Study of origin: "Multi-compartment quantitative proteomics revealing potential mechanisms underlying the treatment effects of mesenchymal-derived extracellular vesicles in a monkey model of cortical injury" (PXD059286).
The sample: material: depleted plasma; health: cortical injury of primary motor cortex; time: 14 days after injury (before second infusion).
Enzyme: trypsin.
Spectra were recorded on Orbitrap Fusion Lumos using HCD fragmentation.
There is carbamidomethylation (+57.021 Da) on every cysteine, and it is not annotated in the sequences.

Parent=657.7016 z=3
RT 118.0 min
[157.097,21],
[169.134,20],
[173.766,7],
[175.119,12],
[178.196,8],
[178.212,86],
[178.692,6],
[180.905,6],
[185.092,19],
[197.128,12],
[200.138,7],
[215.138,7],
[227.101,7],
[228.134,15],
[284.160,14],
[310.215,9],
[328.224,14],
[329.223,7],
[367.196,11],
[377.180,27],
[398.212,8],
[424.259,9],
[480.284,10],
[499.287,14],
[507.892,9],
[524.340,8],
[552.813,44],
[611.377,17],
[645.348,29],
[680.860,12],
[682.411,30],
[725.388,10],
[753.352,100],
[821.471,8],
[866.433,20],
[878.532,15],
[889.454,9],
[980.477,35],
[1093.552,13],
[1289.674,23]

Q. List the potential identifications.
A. SPVTLLAPVINLPEEHNK [very strong, 99%]

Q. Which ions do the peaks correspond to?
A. 398.212: y3 | 753.352: y6 | 377.180: y6++ | 866.433: y7 | 980.477: y8 | 1093.552: y9 | 1289.674: y11 | 645.348: y11++ | 680.860: y12++ | 185.092: b2 | 284.160: b3 | 611.377: b6 | 682.411: b7 | 878.532: b9 | 367.196: b4-H2O | 480.284: b5-H2O | 157.097: a2 | 169.134: internal PV-CO | 197.128: internal PV | 200.138: internal IN-CO | 215.138: internal TL | 227.101: internal PE | 228.134: internal IN | 328.224: internal TLL | 524.340: internal PVTLL

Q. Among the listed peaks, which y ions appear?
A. y3, y6, y7, y8, y9, y11 and y12.

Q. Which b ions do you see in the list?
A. b2, b3, b6, b7 and b9.

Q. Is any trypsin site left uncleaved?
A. Count: 0.